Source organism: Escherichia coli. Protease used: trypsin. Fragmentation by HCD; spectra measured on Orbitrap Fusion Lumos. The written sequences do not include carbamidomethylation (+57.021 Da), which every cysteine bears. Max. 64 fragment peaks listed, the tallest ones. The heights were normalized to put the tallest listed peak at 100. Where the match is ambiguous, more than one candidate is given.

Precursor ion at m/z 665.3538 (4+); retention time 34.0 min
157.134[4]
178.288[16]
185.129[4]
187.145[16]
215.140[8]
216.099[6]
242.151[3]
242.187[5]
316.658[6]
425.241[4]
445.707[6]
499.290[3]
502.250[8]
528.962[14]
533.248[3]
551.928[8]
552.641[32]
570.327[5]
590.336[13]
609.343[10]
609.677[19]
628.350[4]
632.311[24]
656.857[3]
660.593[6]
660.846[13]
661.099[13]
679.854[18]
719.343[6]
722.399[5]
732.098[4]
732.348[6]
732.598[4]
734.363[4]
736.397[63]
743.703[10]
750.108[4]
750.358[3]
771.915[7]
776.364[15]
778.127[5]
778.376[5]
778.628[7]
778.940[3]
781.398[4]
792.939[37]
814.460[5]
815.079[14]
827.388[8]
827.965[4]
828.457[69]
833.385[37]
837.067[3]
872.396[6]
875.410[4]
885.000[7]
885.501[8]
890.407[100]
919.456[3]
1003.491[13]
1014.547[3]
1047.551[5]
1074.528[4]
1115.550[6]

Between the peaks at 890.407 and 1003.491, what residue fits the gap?
It works out to 113.084, which fits leucine or isoleucine (L/I) (residue mass 113.084).

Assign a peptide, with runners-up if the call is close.
KGAELAN(deam)SFKPDVIIALGGGSPMDAAK (prob. 0.95)

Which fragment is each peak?
int(LA-CO) at 157.13 | int(LA) at 185.13 | int(ALG) at 242.15 | y6++ at 316.66 | int(PDVI) at 425.24 | y10++ at 445.71 | b5+ at 499.29 | y11++ at 502.25 | b15+++ at 528.96 | b16+++ at 552.64 | b6+ at 570.33 | b17+++ at 590.34 | b18+++ at 609.34 | b18+++ M+1 at 609.68 | b19+++ at 628.35 | y6+ at 632.31 | p-H2O++++ at 660.85 | p-NH3++++ at 661.10 | b13++ at 679.85 | y7+ at 719.34 | b14++ at 736.40 | y8+ at 776.36 | b15++ at 792.94 | b16++ at 828.46 | y9+ at 833.39 | y10-H2O+ at 872.40 | b17++ at 885.00 | b17++ M+1 at 885.50 | y10+ at 890.41 | b9+ at 919.46 | y11+ at 1003.49 | b10+ at 1047.55 | y12+ at 1074.53

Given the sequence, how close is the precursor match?
The calculated m/z comes out at 665.3506, for an error of +4.7 ppm.